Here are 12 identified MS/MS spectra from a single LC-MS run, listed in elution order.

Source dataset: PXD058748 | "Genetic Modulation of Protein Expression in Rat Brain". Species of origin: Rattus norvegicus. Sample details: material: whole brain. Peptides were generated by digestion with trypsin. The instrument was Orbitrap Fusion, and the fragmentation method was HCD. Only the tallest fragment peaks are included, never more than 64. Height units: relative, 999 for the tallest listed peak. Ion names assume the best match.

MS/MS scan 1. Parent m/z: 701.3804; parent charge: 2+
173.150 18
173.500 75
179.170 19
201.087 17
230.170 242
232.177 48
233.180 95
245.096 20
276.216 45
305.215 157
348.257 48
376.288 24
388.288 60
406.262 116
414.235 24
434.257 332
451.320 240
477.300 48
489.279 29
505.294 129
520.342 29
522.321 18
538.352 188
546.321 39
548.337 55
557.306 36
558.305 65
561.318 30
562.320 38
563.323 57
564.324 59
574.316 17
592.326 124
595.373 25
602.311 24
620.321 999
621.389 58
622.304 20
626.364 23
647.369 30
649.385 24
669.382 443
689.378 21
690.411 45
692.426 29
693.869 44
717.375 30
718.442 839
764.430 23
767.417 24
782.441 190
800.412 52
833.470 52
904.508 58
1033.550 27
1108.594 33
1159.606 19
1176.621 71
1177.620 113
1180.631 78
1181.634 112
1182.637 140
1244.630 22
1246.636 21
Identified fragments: 451.320 y1 +K[TMTpro], 538.352 y2 +S, 782.441 y4 +PM[Oxidation], 434.257 b1 +[TMTpro]-E, 505.294 b2 +A, 620.321 b3 +D, 717.375 b4 +P, 520.342 y2-H2O, 621.389 y3-CH4SO, 718.442 y4-CH4SO, 764.430 y4-H2O, 833.470 y5-CH4SO, 904.508 y6-CH4SO, 602.311 b3-H2O, 800.412 b5-CH4SO, 406.262 a1, 477.300 a2, 592.326 a3, 689.378 a4, 669.382 precursor-CH4SO²⁺, 305.215 tag ion
Sequence: [TMTpro]-EADPM[Oxidation]SK[TMTpro] (0.99)
Modified residues: a TMTpro tag on the N-terminus, oxidation on M5 and a TMTpro tag on K7 | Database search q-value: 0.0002

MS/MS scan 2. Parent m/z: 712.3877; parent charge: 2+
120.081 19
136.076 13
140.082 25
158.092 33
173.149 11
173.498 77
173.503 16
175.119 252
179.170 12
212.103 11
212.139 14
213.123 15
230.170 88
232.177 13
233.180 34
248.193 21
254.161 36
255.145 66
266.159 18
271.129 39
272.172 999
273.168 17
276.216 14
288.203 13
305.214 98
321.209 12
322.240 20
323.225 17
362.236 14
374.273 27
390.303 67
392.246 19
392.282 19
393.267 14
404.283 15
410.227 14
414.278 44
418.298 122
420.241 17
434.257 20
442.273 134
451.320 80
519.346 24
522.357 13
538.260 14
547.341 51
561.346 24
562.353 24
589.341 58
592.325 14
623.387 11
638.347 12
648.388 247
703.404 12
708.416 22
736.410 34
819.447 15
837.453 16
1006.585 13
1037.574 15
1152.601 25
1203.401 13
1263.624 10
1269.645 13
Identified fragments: 175.119 y1 +R, 272.172 y2 +P, 442.273 b1 +[TMTpro]-H, 589.341 b2 +F, 736.410 b3 +F, 837.453 b4 +T, 1037.574 b6 +VT, 1152.601 b7 +D, 158.092 y1-NH3, 254.161 y2-H2O, 255.145 y2-NH3, 819.447 b4-H2O, 410.227 b4-H2O²⁺, 414.278 a1, 561.346 a2, 708.416 a3, 120.081 F immonium, 305.214 tag ion
Sequence: [TMTpro]-HFFTVTDPR (0.99)
Modified residues: a TMTpro tag on the N-terminus | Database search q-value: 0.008

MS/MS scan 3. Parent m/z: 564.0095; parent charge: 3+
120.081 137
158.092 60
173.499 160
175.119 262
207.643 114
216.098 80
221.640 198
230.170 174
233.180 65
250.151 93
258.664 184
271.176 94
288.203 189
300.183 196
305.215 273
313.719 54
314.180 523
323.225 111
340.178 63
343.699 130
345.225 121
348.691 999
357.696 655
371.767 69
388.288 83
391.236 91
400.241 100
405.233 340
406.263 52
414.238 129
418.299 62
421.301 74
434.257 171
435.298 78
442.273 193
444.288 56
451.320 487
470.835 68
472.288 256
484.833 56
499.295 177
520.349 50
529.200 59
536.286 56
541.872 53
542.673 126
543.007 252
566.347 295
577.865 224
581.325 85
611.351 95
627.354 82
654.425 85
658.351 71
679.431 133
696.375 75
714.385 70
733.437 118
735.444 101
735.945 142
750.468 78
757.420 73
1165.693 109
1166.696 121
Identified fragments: 451.320 y1 +K[TMTpro], 566.347 y2 +D, 679.431 y3 +L, 750.468 y4 +A, 442.273 b1 +[TMTpro]-H, 221.640 b1²⁺, 499.295 b2 +G, 250.151 b2²⁺, 627.354 b3 +Q, 314.180 b3²⁺, 714.385 b4 +S, 357.696 b4²⁺, 414.238 b5²⁺ +L, 733.437 y4-NH3, 696.375 b4-H2O, 348.691 b4-H2O²⁺, 405.233 b5-H2O²⁺, 611.351 b9-H2O²⁺, 216.098 int. QS, 305.215 tag ion
Sequence: [TMTpro]-HGQSLLALDK[TMTpro] (0.99)
Modified residues: a TMTpro tag on the N-terminus and a TMTpro tag on K10 | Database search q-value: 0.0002

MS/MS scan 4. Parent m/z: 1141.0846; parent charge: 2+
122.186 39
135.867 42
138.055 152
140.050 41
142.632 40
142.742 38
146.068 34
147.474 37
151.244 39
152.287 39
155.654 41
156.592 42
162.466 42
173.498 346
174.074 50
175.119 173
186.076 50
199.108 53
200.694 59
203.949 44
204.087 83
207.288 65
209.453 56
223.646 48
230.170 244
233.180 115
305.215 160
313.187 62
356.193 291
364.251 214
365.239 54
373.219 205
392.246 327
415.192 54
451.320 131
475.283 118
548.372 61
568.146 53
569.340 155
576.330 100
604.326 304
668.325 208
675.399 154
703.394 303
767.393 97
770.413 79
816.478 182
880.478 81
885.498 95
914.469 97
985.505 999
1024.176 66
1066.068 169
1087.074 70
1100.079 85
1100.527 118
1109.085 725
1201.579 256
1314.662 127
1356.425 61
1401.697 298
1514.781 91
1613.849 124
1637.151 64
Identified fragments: 175.119 y1 +R, 373.219 y3 +PT, 569.340 y5 +PV, 770.413 y8 +GGS, 914.469 y10 +GS, 985.505 y11 +A, 1100.527 y12 +D, 1201.579 y13 +T, 1314.662 y14 +I, 1401.697 y15 +S, 1514.781 y16 +L, 1613.849 y17 +V, 392.246 b1 +[TMTpro]-S, 668.325 b3 +M[Oxidation]E, 767.393 b4 +V, 880.478 b5 +L, 356.193 y3-NH3, 475.283 b2-CH4SO, 604.326 b3-CH4SO, 703.394 b4-CH4SO, 816.478 b5-CH4SO, 364.251 a1, 1109.085 precursor-CH4SO²⁺, 199.108 int. PT, 305.215 tag ion
Sequence: [TMTpro]-SM[Oxidation]EVLSITDAGSGGSPVPTR (0.99)
Modified residues: a TMTpro tag on the N-terminus and oxidation on M2 | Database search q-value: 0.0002

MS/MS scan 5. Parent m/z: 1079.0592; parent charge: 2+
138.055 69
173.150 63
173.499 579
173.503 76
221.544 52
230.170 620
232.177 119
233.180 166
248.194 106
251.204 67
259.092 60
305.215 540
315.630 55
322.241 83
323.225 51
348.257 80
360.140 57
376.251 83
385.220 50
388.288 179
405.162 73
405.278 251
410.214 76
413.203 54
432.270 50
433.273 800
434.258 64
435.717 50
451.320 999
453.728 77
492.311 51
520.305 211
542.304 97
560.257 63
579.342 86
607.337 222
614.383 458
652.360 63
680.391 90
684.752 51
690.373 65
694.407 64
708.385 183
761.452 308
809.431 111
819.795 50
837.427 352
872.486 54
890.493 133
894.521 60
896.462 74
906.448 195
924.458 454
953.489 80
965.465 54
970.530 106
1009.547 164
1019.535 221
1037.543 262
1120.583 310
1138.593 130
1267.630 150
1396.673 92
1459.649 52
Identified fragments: 451.320 y1 +K[TMTpro], 614.383 y2 +Y, 761.452 y3 +F, 890.493 y4 +E, 1019.535 y5 +E, 1120.583 y6 +T, 433.273 b1 +[TMTpro]-Q, 520.305 b2 +S, 607.337 b3 +S, 708.385 b4 +T, 837.427 b5 +E, 924.458 b6 +S, 1037.543 b7 +I, 1138.593 b8 +T, 1267.630 b9 +E, 1396.673 b10 +E, 872.486 y4-H2O, 690.373 b4-H2O, 906.448 b6-H2O, 405.278 a1, 492.311 a2, 579.342 a3, 680.391 a4, 809.431 a5, 896.462 a6, 1009.547 a7, 259.092 int. EE, 360.140 int. TEE, 405.162 int. SSTE, 305.215 tag ion
Sequence: [TMTpro]-QSSTESITEEFYK[TMTpro] (0.99)
Modified residues: a TMTpro tag on the N-terminus and a TMTpro tag on K13 | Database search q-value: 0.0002

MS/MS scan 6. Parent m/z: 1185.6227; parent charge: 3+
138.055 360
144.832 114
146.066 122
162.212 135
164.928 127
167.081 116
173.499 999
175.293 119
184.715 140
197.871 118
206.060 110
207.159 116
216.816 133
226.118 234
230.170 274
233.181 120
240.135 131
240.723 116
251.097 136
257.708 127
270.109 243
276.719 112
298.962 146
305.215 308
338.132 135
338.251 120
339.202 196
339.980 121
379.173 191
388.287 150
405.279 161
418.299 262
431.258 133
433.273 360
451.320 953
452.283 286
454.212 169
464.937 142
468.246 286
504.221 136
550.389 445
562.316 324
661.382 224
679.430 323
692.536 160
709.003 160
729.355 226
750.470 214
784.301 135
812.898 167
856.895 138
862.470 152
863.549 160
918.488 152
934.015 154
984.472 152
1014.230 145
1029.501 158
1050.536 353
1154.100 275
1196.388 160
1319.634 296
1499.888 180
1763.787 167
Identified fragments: 451.320 y1 +K[TMTpro], 550.389 y2 +V, 679.430 y3 +E, 750.470 y4 +A, 863.549 y5 +L, 433.273 b1 +[TMTpro]-Q, 562.316 b2 +E, 661.382 b3 +V, 1050.536 b7, 1319.634 b10 +PGD, 812.898 b13²⁺ +HPA, 918.488 b6-H2O, 984.472 b16-H2O²⁺, 405.279 a1, 240.135 int. APA, 270.109 int. PGD, 339.202 int. PQL, 468.246 int. PQLE, 504.221 int. PGDHP, 305.215 tag ion
Sequence: [TMTpro]-QEVSSTNPGDHPAPTYAPAPQLELAEVK[TMTpro] (0.90)
Modified residues: a TMTpro tag on the N-terminus and a TMTpro tag on K28 | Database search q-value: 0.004

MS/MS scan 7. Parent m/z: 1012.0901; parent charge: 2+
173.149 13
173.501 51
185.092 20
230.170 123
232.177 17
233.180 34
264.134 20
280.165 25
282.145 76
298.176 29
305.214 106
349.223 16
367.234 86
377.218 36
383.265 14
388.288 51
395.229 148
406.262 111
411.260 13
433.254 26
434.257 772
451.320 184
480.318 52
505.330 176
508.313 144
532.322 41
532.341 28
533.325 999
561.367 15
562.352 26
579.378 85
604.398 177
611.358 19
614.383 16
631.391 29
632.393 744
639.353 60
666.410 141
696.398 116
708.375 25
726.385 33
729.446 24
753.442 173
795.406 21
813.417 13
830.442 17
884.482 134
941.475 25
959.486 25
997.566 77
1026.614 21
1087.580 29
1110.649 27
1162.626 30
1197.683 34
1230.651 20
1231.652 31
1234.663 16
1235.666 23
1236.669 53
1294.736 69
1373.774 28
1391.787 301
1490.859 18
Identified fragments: 451.320 y1 +K[TMTpro], 579.378 y2 +Q, 666.410 y3 +S, 753.442 y4 +S, 884.482 y5 +M, 997.566 y6 +I, 1110.649 y7 +I, 1197.683 y8 +S, 1294.736 y9 +P, 1391.787 y10 +P, 696.398 y10²⁺, 1490.859 y11 +V, 434.257 b1 +[TMTpro]-E, 533.325 b2 +V, 632.393 b3 +V, 729.446 b4 +P, 1026.614 b7 +PSI, 561.367 y2-H2O, 562.352 y2-NH3, 639.353 y9-NH3²⁺, 1373.774 y10-H2O, 614.383 b3-H2O, 406.262 a1, 505.330 a2, 604.398 a3, 185.092 int. PS, 264.134 int. PPS-H2O, 280.165 int. PSI-H2O, 282.145 int. PPS, 298.176 int. PSI, 395.229 int. PPSI, 411.260 int. PSII, 508.313 int. PPSII, 305.214 tag ion
Sequence: [TMTpro]-EVVPPSIIMSSQK[TMTpro] (0.99)
Modified residues: a TMTpro tag on the N-terminus and a TMTpro tag on K13 | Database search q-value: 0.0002

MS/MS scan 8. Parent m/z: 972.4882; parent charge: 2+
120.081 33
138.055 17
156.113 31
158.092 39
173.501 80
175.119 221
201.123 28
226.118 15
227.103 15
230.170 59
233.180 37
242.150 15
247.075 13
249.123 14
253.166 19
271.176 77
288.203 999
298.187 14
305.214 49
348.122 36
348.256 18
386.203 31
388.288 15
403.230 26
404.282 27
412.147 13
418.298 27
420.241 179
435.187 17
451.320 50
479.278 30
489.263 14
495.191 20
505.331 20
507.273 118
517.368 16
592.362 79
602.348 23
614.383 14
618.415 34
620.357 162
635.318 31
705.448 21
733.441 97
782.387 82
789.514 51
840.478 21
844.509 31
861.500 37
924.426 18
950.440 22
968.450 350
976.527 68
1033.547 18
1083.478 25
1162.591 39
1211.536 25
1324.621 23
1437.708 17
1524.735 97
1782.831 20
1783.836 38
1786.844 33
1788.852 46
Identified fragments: 175.119 y1 +R, 288.203 y2 +L, 403.230 y3 +D, 635.318 y5 +TM, 782.387 y6 +F, 968.450 y8 +GE, 1083.478 y9 +D, 1211.536 y10 +Q, 1324.621 y11 +L, 1437.708 y12 +L, 1524.735 y13 +S, 420.241 b1 +[TMTpro]-D, 507.273 b2 +S, 620.357 b3 +L, 733.441 b4 +L, 861.500 b5 +Q, 976.527 b6 +D, 1033.547 b7 +G, 1162.591 b8 +E, 158.092 y1-NH3, 271.176 y2-NH3, 386.203 y3-NH3, 950.440 y8-H2O, 489.263 b2-H2O, 602.348 b3-H2O, 479.278 a2, 592.362 a3, 705.448 a4, 201.123 int. SL, 242.150 int. LQ, 247.075 int. MD, 249.123 int. FT, 348.122 int. TMD, 435.187 int. GEFT, 495.191 int. FTMD, 120.081 F immonium, 305.214 tag ion
Sequence: [TMTpro]-DSLLQDGEFTMDLR (0.99)
Modified residues: a TMTpro tag on the N-terminus | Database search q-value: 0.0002

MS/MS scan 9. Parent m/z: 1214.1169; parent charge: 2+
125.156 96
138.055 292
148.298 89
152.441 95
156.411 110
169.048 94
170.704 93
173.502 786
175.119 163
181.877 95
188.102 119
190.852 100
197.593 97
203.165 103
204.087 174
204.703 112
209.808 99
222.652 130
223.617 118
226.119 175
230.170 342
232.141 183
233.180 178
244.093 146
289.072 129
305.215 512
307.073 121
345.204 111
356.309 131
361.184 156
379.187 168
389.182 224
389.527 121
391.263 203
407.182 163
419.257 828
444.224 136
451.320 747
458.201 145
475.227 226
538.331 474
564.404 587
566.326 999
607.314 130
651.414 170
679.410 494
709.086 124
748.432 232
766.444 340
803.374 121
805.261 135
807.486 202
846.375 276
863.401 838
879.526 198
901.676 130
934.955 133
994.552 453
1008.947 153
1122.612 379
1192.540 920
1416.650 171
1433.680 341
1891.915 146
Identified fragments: 175.119 y1 +R, 232.141 y2 +G, 361.184 y3 +E, 475.227 y4 +N, 863.401 y7 +PQY, 1192.540 y10 +PMT, 1433.680 y12 +QL, 419.257 b1 +[TMTpro]-N, 566.326 b2 +F, 679.410 b3 +I, 766.444 b4 +S, 879.526 b5 +L, 994.552 b6 +D, 1122.612 b7 +Q, 458.201 y4-NH3, 846.375 y7-NH3, 1416.650 y12-NH3, 748.432 b4-H2O, 391.263 a1, 538.331 a2, 651.414 a3, 226.119 int. PQ, 244.093 int. DQ, 389.182 int. PQY, 305.215 tag ion
Sequence: [TMTpro]-NFISLDQLPMTPQYNEGR (0.99)
Modified residues: a TMTpro tag on the N-terminus | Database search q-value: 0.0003

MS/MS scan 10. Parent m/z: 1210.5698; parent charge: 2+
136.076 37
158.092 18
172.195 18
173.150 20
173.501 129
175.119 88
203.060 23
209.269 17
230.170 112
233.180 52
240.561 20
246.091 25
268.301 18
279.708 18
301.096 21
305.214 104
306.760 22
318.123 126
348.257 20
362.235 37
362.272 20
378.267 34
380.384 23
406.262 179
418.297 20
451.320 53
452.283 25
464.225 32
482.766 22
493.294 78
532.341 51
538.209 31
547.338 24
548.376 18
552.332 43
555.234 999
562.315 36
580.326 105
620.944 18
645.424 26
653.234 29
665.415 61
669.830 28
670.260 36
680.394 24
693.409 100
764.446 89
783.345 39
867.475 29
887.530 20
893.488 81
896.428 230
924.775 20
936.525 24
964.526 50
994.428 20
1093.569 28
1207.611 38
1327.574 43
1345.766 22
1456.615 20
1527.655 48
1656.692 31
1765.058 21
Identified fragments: 175.119 y1 +R, 555.234 y4 +GYC[Carbamidomethyl], 670.260 y5 +D, 783.345 y6 +I, 896.428 y7 +L, 1327.574 y11, 1456.615 y12 +E, 1527.655 y13 +A, 1656.692 y14 +E, 406.262 b1 +[TMTpro]-T, 493.294 b2 +S, 580.326 b3 +S, 693.409 b4 +L, 764.446 b5 +A, 893.488 b6 +E, 964.526 b7 +A, 1093.569 b8 +E, 1207.611 b9 +N, 158.092 y1-NH3, 318.123 y2-NH3, 538.209 y4-NH3, 653.234 y5-NH3, 994.428 y8-NH3, 562.315 b3-H2O, 378.267 a1, 552.332 a3, 665.415 a4, 936.525 a7, 246.091 int. NM, 136.076 Y immonium, 305.214 tag ion
Sequence: [TMTpro]-TSSLAEAENMADLIDGYC[Carbamidomethyl]R (0.99)
Modified residues: a TMTpro tag on the N-terminus and carbamidomethylation on C18 | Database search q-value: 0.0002

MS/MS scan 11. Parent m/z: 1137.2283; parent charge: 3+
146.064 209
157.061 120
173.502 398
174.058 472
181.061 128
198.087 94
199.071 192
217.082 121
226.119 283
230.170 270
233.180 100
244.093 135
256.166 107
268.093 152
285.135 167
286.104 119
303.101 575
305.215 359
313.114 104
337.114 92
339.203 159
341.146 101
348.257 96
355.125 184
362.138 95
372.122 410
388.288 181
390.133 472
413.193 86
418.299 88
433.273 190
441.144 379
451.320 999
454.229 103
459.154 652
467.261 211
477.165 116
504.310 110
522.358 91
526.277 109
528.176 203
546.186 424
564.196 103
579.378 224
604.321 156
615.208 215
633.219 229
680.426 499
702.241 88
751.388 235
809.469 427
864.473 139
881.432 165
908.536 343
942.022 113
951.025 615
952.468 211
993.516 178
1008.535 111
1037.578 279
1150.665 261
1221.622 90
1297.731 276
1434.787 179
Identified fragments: 451.320 y1 +K[TMTpro], 579.378 y2 +Q, 680.426 y3 +T, 809.469 y4 +E, 908.536 y5 +V, 1037.578 y6 +E, 1150.665 y7 +I, 1297.731 y8 +F, 1434.787 y9 +H, 951.025 y13²⁺, 1008.535 y14²⁺ +D, 174.058 b1 +[Acetyl]-M, 303.101 b2 +E, 390.133 b3 +S, 477.165 b4 +S, 564.196 b5 +S, 942.022 y13-H2O²⁺, 372.122 b3-H2O, 459.154 b4-H2O, 546.186 b5-H2O, 633.219 b6-H2O, 146.064 a1, 362.138 a3, 199.071 int. ES-H2O, 217.082 int. ES, 226.119 int. PQ, 256.166 int. ALA, 285.135 int. HF, 339.203 int. PQL, 341.146 int. DPQ, 413.193 int. QHF, 454.229 int. DPQL, 467.261 int. PQLQ, 526.277 int. LQHF, 604.321 int. PQLQH, 751.388 int. PQLQHF, 305.215 tag ion
Sequence: [Acetyl]-MESSSSSSGSALAAVDPQLQHFIEVETQK[TMTpro] (0.99)
Modified residues: acetylation on the N-terminus and a TMTpro tag on K29 | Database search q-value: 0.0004

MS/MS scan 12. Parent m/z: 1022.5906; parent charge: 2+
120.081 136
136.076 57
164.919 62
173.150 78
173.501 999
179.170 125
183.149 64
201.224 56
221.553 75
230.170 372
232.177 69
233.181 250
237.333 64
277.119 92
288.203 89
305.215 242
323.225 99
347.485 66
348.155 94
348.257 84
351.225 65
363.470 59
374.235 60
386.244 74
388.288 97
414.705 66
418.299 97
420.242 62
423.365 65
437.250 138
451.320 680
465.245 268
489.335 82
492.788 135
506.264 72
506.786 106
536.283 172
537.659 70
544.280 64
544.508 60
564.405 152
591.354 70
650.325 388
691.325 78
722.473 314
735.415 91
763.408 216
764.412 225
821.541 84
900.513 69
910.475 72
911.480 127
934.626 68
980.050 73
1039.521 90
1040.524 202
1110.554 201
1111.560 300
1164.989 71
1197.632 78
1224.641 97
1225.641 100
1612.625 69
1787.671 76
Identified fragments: 451.320 y1 +K[TMTpro], 564.405 y2 +L, 722.473 y4 +GT, 821.541 y5 +V, 934.626 y6 +L, 465.245 b1 +[TMTpro]-C[Carbamidomethyl], 536.283 b2 +A, 650.325 b3 +N, 763.408 b4 +L, 910.475 b5 +F, 1039.521 b6 +E, 1110.554 b7 +A, 437.250 a1, 735.415 a4, 348.155 int. FEA, 120.081 F immonium, 305.215 tag ion
Sequence: [TMTpro]-C[Carbamidomethyl]ANLFEALVGTLK[TMTpro] (0.99)
Modified residues: a TMTpro tag on the N-terminus, carbamidomethylation on C1 and a TMTpro tag on K13 | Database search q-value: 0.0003